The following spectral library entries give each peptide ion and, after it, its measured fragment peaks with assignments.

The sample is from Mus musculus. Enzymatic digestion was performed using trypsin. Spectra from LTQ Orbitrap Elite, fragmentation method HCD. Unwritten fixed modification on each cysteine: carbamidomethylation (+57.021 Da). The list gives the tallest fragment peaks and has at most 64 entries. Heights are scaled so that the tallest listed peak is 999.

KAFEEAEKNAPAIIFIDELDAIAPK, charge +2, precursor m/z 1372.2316
129.102	182	y(1)-H2O
147.113	90	y(1)
152.520	162	?
152.576	109	?
169.097	120	internal AP
178.285	167	?
226.155	93	y(2)-H2O
244.166	635	y(2)
282.182	119	internal PAI
315.203	592	y(3)
428.287	177	y(4)
476.250	82	b(4)
499.325	403	y(5)
605.294	209	b(5)
614.351	115	y(6)
676.331	244	b(6)
727.430	116	y(7)
804.381	82	?
805.376	442	b(7)
830.443	113	b(15) 2+
856.479	198	y(8)
887.487	74	?
917.464	118	?
933.470	397	b(8)
944.491	156	b(17) 2+
971.506	159	y(9)
1009.020	163	b(18) 2+
1029.503	190	b(9)-H2O
1030.505	206	b(9)-H2O isotope
1047.516	226	b(9)
1084.583	104	y(10)
1085.567	84	?
1090.551	94	a(10)
1100.537	89	b(10)-H2O
1101.532	117	b(10)-NH3
1102.552	107	?
1118.548	999	b(10)
1123.075	185	b(20) 2+
1123.573	313	b(20) 2+ isotope
1127.593	108	?
1144.599	75	?
1158.591	270	b(21) 2+
1194.609	76	?
1198.625	117	?
1199.641	133	?
1206.648	84	?
1215.138	171	b(22) 2+
1215.633	344	b(22) 2+ isotope
1231.654	256	y(11)
1242.141	79	b(23)-NH3 2+
1250.652	283	b(23) 2+
1286.622	88	b(12)
1344.731	177	y(12)
1363.225	92	prec-H2O 2+
1363.724	485	prec-NH3 2+
1382.727	85	?
1399.719	192	b(13)
1512.807	227	b(14)
1625.912	541	y(15)
1659.885	90	b(15)
1696.948	182	y(16)
1810.992	210	y(17)
1939.089	85	y(18)
1940.103	124	y(18) isotope
Reliability: confident